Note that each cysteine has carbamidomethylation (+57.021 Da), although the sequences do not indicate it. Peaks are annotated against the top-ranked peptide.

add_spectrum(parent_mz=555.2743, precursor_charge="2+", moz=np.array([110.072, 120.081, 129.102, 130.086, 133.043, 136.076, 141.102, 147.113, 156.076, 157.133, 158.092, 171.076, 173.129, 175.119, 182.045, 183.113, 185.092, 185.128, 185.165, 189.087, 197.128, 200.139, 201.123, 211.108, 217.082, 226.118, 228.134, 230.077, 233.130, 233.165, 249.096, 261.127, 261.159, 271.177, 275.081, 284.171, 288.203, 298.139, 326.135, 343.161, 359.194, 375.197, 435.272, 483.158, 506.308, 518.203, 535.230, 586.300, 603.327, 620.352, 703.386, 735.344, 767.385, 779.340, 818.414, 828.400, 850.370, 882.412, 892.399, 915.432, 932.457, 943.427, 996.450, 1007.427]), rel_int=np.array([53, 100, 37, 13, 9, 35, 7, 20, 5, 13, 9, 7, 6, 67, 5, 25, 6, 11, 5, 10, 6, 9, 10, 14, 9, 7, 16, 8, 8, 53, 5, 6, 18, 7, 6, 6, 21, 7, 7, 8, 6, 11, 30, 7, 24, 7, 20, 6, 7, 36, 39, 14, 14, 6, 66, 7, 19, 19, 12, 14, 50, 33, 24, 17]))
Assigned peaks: immonium F (120.081); y1-NH3 (158.092); y1 (175.119); a2 (200.139); b2-NH3 (211.108); b2 (228.134); y2-NH3 (271.177); y2 (288.203); b3-NH3 (326.135); b3 (343.161); y3 (435.272); y4 (506.308); y5-NH3 (603.327); y5 (620.352); y6-CH4SO (703.386); y6 (767.385); y7-CH4SO (818.414); y7 (882.412); y8-CH4SO (932.457); y8 (996.450)
Likeliest peptide: INDM(+15.99)NAFLR (confidence 0.99)
Formula: C47H76N14O15S; Precursor mass error: +0.5 ppm

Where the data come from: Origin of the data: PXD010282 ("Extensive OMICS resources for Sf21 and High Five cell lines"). Species in the dataset: Spodoptera frugiperda and Trichoplusia ni. The sample: strain: Sf21; material: cells; extract: tryptic peptides, high pH reversed-phase prefractionated; method: MaxQuant Andromeda peak list, HCD FTMS. Protease used: trypsin. Peaks come from MaxQuant's processed lists, in which most multiply charged fragments are given as 1+.